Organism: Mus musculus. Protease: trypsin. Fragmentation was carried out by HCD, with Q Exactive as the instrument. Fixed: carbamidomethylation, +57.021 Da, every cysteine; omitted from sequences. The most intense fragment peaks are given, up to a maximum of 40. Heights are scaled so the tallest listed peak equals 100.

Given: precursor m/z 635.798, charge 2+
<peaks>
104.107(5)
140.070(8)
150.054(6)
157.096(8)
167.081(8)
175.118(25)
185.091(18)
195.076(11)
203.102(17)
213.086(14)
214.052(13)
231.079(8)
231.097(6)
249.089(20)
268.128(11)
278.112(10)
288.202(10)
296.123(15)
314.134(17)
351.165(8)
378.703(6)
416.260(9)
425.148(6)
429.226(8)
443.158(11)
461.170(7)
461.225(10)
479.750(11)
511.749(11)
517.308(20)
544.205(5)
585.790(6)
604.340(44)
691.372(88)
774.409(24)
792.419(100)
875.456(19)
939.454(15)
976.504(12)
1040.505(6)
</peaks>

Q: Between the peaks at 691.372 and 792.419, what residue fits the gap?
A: Subtraction gives 101.047, which matches the residue mass of threonine (T) (101.048).

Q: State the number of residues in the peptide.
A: Length: 11 residues.

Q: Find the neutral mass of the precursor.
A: 1269.581 Da, from (m/z − 1.00728) × 2.

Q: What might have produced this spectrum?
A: ETTM[+15.9949]TSSTQIR - 99%

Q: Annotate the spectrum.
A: 175.118 y1, 288.202 y2, 416.260 y3, 517.308 y4, 604.340 y5, 691.372 y6, 792.419 y7, 939.454 y8, 1040.505 y9, 231.097 b2, 774.409 y7-H2O, 875.456 y8-CH4SO, 461.225 y8-H2O++, 976.504 y9-CH4SO, 511.749 y9-H2O++, 213.086 b2-H2O, 314.134 b3-H2O, 461.170 b4-H2O, 203.102 a2, 231.079 internal TM[+15.9949]-H2O, 249.089 internal TM[+15.9949]